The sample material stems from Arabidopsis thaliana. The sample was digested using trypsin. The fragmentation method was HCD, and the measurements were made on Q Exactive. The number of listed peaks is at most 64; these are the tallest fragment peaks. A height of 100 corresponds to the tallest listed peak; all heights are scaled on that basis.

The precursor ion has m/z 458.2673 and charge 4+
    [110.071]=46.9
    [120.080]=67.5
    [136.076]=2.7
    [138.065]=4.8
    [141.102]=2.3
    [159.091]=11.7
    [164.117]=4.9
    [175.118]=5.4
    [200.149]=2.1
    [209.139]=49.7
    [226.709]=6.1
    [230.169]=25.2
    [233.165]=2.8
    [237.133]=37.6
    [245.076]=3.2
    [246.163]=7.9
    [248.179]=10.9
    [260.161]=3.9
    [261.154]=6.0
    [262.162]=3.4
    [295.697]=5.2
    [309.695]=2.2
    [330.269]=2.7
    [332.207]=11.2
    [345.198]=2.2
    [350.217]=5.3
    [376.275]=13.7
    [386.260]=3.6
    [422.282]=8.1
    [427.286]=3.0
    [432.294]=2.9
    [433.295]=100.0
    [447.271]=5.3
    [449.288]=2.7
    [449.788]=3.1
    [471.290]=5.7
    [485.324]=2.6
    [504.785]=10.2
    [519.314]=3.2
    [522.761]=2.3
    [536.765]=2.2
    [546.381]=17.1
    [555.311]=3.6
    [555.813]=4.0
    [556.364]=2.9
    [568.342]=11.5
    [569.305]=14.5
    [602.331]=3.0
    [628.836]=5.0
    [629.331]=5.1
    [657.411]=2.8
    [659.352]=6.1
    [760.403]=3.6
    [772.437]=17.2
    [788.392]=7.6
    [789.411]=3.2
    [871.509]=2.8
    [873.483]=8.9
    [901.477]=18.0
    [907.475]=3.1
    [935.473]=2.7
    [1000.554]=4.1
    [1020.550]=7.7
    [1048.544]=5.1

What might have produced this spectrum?
HVIGEK(tmt)DEFIGK(tmt)
Confidence: secure

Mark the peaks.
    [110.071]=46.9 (immonium H)
    [120.080]=67.5 (immonium F)
    [136.076]=2.7 (n/a)
    [138.065]=4.8 (n/a)
    [141.102]=2.3 (n/a)
    [159.091]=11.7 (n/a)
    [164.117]=4.9 (n/a)
    [175.118]=5.4 (n/a)
    [200.149]=2.1 (n/a)
    [209.139]=49.7 (a2)
    [226.709]=6.1 (n/a)
    [230.169]=25.2 (tag ion)
    [233.165]=2.8 (int. FI-CO)
    [237.133]=37.6 (b2)
    [245.076]=3.2 (int. DE)
    [246.163]=7.9 (n/a)
    [248.179]=10.9 (n/a)
    [260.161]=3.9 (n/a)
    [261.154]=6.0 (int. FI)
    [262.162]=3.4 (n/a)
    [295.697]=5.2 (n/a)
    [309.695]=2.2 (n/a)
    [330.269]=2.7 (n/a)
    [332.207]=11.2 (b3-H2O)
    [345.198]=2.2 (n/a)
    [350.217]=5.3 (b3)
    [376.275]=13.7 (y1)
    [386.260]=3.6 (n/a)
    [422.282]=8.1 (n/a)
    [427.286]=3.0 (n/a)
    [432.294]=2.9 (n/a)
    [433.295]=100.0 (y2)
    [447.271]=5.3 (b6 2+)
    [449.288]=2.7 (n/a)
    [449.788]=3.1 (n/a)
    [471.290]=5.7 (n/a)
    [485.324]=2.6 (n/a)
    [504.785]=10.2 (b7 2+)
    [519.314]=3.2 (n/a)
    [522.761]=2.3 (n/a)
    [536.765]=2.2 (n/a)
    [546.381]=17.1 (y3)
    [555.311]=3.6 (n/a)
    [555.813]=4.0 (n/a)
    [556.364]=2.9 (n/a)
    [568.342]=11.5 (n/a)
    [569.305]=14.5 (b8 2+)
    [602.331]=3.0 (int. EK(tmt)D)
    [628.836]=5.0 (n/a)
    [629.331]=5.1 (n/a)
    [657.411]=2.8 (int. IGEK(tmt))
    [659.352]=6.1 (int. GEK(tmt)D)
    [760.403]=3.6 (n/a)
    [772.437]=17.2 (n/a)
    [788.392]=7.6 (n/a)
    [789.411]=3.2 (n/a)
    [871.509]=2.8 (n/a)
    [873.483]=8.9 (n/a)
    [901.477]=18.0 (n/a)
    [907.475]=3.1 (n/a)
    [935.473]=2.7 (n/a)
    [1000.554]=4.1 (n/a)
    [1020.550]=7.7 (n/a)
    [1048.544]=5.1 (n/a)

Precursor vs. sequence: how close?
A theoretical m/z of 458.2686 puts the error at -2.8 ppm.